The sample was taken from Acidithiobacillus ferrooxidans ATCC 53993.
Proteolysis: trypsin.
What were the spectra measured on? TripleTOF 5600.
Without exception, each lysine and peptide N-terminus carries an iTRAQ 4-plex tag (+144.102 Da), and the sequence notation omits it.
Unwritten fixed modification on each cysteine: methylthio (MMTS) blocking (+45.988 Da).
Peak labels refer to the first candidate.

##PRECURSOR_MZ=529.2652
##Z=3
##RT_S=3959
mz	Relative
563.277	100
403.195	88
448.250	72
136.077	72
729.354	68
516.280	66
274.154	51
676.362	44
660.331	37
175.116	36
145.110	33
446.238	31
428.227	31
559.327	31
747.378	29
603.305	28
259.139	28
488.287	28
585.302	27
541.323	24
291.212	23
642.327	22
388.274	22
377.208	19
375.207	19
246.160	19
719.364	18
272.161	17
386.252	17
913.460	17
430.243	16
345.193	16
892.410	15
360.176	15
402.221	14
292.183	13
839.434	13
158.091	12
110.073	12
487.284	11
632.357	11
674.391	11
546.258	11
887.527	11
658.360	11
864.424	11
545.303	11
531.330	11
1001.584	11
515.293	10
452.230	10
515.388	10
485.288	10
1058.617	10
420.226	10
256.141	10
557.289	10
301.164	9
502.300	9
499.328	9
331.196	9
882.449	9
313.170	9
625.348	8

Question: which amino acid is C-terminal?
Arginine, written R.

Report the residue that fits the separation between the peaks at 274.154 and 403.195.
They sit 129.041 apart, and that matches glutamate (E) (residue mass 129.043).

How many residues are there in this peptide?
Length: 13 residues.

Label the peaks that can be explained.
y1 (175.12) | y3 (377.21) | y4 (448.25) | y5 (563.28) | y6 (676.36) | y7 (839.43) | b1 (274.15) | b2 (403.20) | b3 (516.28) | b4 (603.31) | b5 (660.33) | b6 (747.38) | y1-17 (158.09) | y2-17 (259.14) | y4-18 (430.24) | y5-17 (546.26) | y6-18 (658.36) | b4-18 (585.30) | b5-18 (642.33) | b6-18 (729.35) | b7-18 (892.41) | a1 (246.16) | a2 (375.21) | a3 (488.29) | a6 (719.36) | imm. Y (136.08) | intact tag (145.11)

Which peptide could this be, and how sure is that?
* EELSGSYLDATTR - 0.99